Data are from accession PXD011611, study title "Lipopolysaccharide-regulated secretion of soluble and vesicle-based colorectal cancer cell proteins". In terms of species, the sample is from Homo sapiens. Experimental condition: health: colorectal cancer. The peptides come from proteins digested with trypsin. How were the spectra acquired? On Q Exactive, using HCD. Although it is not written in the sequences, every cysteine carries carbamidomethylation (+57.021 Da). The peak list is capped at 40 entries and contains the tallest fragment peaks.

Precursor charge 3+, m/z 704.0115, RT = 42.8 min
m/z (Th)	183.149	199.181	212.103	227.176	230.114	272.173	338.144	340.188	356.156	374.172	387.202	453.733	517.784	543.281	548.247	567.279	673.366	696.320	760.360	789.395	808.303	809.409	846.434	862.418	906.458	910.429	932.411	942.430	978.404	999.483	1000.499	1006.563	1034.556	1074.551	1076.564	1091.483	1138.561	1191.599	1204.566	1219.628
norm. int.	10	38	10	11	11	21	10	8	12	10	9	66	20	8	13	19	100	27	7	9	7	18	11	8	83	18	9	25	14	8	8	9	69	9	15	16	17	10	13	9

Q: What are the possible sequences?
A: IICM(ox)GAKEN(deam)GLPLEYQEK
Chance of being right: 0.98

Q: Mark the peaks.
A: {"199.181": "a2", "227.176": "b2", "340.188": "internal PLE", "387.202": "b3", "453.733": "y7 2+", "567.279": "y4", "696.320": "y5", "809.409": "y6", "862.418": "y15 2+", "906.458": "y7", "910.429": "y16-CH4SO 2+", "942.430": "y16 2+", "1076.564": "y9", "1091.483": "b10", "1191.599": "y10", "1204.566": "b11"}

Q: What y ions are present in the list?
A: y4, y5, y6, y7, y9, y10, y15 and y16.

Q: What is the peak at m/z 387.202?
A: m/z 387.202 is assigned as b3, that is, the first 3 residues (IIC), charge 1+.